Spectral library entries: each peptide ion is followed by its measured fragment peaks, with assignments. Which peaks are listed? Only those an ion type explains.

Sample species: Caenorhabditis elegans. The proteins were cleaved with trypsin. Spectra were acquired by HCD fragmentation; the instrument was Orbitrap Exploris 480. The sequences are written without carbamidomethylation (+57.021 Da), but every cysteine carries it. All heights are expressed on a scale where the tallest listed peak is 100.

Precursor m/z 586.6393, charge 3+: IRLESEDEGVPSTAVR
175.119=6 y1
185.092=3 int PS
245.075=4 int ED
315.680=41 y6 2+
345.223=4 y3
357.173=3 int PSTA
422.212=3 b7 2+
446.271=3 y4
486.268=3 int RLES
512.317=3 b4
533.304=13 y5
599.350=3 b5
630.353=100 y6
728.394=3 b6
786.446=3 y8
843.416=12 b7
972.452=6 b8
1001.490=4 a9
1029.480=57 b9
1100.554=13 a10
1128.551=14 b10
Probability: 99%